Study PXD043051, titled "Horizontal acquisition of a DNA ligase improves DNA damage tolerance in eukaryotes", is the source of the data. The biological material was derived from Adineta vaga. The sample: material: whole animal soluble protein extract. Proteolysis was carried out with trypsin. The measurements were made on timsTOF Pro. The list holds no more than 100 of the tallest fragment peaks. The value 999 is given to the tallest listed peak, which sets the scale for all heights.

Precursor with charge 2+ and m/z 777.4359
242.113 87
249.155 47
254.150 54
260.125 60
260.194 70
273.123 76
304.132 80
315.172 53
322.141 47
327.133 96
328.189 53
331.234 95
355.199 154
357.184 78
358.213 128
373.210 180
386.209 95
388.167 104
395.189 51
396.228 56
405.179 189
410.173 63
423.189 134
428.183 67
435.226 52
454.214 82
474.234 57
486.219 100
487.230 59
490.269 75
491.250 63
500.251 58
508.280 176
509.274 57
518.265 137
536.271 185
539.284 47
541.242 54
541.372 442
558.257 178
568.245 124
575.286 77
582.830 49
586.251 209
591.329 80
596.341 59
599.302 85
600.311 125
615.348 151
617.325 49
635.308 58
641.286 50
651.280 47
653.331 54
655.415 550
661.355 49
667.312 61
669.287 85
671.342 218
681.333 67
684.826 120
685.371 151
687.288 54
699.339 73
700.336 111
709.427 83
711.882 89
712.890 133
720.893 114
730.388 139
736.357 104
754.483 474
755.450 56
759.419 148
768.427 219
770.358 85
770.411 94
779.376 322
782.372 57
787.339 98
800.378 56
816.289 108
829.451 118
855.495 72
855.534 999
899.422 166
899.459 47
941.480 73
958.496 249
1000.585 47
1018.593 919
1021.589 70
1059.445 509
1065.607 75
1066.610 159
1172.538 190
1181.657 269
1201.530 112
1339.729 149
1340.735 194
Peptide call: ITGTYYTVNPIAIK
Estimated probability: 0.99
Close rivals: n/a
PTMs: none
Formula: C73H116N16O21
Precursor error: +4.6 ppm
Share of listed intensity explained: 51%
Bonds covered: 10 of 13
Neutral mass: 1552.857 Da
Order not shown by the fragments: G3-T4, P10-I11, I13-K14
Annotation: 855.534 is y8 | 1018.593 is y9 | 655.415 is y6 | 754.483 is y7 | 541.372 is y5 | 1181.657 is y10 | 768.427 is prec-H2O++ | 671.342 is a6 | 1340.735 is y12 isotope | 536.271 is b5 | 373.210 is b4 | 508.280 is a5 | 355.199 is b4-H2O | 1339.729 is y12 | 518.265 is b5-H2O | 423.189 is int(TGTY) | 720.893 is y13++ | 327.133 is int(YY) | 331.234 is y3 | 711.882 is y13-H2O++ | 242.113 is int(TGT-H2O) | 591.329 is y10++ | 304.132 is int(GTY-H2O) | 699.339 is b6 | 260.194 is y2 | 681.333 is b6-H2O | 428.183 is int(TYY) | 410.173 is int(TYY-H2O) | 260.125 is int(TGT) | 782.372 is b7-H2O | 396.228 is int(NPIA) | 800.378 is b7 | 254.150 is b3-H2O | 661.355 is y12-H2O++ | 899.459 is b8 | 322.141 is int(GTY) | 1000.585 is y9-H2O